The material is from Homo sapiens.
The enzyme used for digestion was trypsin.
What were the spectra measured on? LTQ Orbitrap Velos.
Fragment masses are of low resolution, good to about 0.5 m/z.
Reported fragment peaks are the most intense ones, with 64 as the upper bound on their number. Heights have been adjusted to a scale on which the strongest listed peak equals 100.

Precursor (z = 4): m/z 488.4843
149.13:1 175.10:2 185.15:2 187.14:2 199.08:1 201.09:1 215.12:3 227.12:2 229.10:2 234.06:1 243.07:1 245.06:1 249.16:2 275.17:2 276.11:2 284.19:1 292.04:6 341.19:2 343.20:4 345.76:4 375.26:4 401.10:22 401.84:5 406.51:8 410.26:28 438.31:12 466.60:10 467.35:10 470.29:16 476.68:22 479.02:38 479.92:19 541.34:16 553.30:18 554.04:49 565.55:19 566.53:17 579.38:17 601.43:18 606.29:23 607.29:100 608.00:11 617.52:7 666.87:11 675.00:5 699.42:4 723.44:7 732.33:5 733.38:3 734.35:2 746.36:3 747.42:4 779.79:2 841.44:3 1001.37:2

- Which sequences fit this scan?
  MC[Carbamidomethyl]TLIDK[Label:13C(6)15N(2)]FDEHDGPVR[Label:13C(6)15N(4)]
Probability: 0.99

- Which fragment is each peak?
  y(15)^3 607.29, y(14)^3 554.04, y(7)^2 410.26, y(5) 553.30, y(9)^2 541.34, y(4) 438.31, y(11)^2 666.87, y(10)^3 406.51, y(12)^2 723.44, b(2) 292.04, y(6)^2 345.76, b(3)-18 375.26, y(13)^2 779.79

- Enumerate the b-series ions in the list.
  b2.

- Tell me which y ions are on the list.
  y4, y5, y6, y7, y9, y10, y11, y12, y13, y14 and y15.